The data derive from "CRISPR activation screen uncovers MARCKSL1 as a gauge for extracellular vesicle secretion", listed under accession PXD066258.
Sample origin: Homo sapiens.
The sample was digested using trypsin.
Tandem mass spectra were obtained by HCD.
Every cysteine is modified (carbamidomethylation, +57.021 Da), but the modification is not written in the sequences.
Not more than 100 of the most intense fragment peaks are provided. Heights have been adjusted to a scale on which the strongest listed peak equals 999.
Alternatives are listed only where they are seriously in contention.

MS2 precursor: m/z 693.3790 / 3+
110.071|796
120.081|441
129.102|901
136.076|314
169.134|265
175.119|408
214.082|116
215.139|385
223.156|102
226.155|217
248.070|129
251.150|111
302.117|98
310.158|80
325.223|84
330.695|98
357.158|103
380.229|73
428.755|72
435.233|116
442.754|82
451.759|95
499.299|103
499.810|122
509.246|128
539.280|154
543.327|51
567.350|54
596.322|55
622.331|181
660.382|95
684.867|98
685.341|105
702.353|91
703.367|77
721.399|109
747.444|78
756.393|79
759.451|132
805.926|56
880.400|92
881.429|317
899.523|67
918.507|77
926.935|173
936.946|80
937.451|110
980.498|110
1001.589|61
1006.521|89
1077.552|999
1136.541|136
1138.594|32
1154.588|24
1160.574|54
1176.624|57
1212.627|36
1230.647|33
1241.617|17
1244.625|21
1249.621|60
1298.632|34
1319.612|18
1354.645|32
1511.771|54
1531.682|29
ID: ELPKVPTHVPVCVLGNYR
Confidence in the match: 99%
Formula: C94H152N26O25S
Taxon: Homo sapiens
Neutral mass: 2077.115 Da
What each peak is: 175.119 (y1) | 509.246 (y4) | 622.331 (y5) | 721.399 (y6) | 881.429 (y7) | 980.498 (y8) | 1077.552 (y9) | 539.280 (y9^2) | 1176.624 (y10) | 1511.771 (y13) | 756.393 (y13^2) | 805.926 (y14^2) | 918.507 (y16^2) | 567.350 (b5) | 451.759 (b8^2) | 747.444 (b7-H2O) | 442.754 (b8-H2O^2) | 215.139 (a2) | 226.155 (internal PK) | 325.223 (internal PKV) | 357.158 (internal PVC) | 435.233 (internal VPTH) | 660.382 (internal PKVPTH) | 110.071 (Imm-H) | 136.076 (Imm-Y)